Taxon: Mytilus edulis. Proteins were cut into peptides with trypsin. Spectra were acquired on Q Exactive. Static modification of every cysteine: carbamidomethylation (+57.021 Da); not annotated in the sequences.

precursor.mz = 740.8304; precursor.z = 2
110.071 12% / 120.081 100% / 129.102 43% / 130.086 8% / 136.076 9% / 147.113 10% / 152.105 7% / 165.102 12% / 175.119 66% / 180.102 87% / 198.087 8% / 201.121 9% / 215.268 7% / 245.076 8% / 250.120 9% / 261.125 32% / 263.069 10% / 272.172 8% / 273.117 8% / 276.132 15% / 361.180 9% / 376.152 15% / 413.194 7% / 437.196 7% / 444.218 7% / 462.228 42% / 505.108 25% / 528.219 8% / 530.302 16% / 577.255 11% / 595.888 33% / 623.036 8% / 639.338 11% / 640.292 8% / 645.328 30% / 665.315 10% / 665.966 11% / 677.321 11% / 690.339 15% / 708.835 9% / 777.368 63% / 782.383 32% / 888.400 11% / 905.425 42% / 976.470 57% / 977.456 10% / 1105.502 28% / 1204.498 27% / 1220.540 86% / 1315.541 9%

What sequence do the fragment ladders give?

Precursor m/z 740.8304, charge 2+, neutral mass 1479.646 Da.

From a start of water plus a proton (19.018), the y ions read from the C-terminal end:
y1 175.119: +156.101 = R
y? 361.180: +186.061 = a gap consistent with W, or A + D, or E + G
y? 462.228: +101.048 = T
y? 577.255: +115.027 = D
y? 690.339: +113.084 = L/I
y? 777.368: +87.029 = S
y? 905.425: +128.057 = Q
y? 976.470: +71.045 = A
y? 1105.502: +129.032 = E
y? 1220.540: +115.038 = D
Difference between MH+ and the last y ion: 260.11 = a gap consistent with L/I + M(+15.99), or P + Y

b-ion ladder, read starting at the N-terminus, from a single proton (1.007):
b2 261.125: +260.118 = a gap consistent with L/I + M(+15.99), or P + Y
b3 376.152: +115.027 = D

These steps get as far as [260.118 Da]DEAQSLDT[186.061 Da]R, leaving the gaps open. Each L may be isoleucine.

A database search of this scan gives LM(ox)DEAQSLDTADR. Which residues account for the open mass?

260.118: LM(ox), 260.119 by calculation
186.061: AD, 186.064 by calculation
Whole peptide: calculated 1479.651 Da, measured 1479.646.

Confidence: 99%
Matched peaks: y11 at 1220.540 | y1 at 175.119 | y7 at 777.368 | y9 at 976.470 | y4 at 462.228 | y8 at 905.425 | b2 at 261.125 | y10 at 1105.502 | y6 at 690.339 | b3 at 376.152 | y8-NH3 at 888.400 | y5 at 577.255 | int M(ox)D at 263.069 | y3 at 361.180 | int SL at 201.121 | prec-CH4SO++ at 708.835 | b6-CH4SO at 640.292 | int DE at 245.076 | y2-NH3 at 273.117 | y4-H2O at 444.218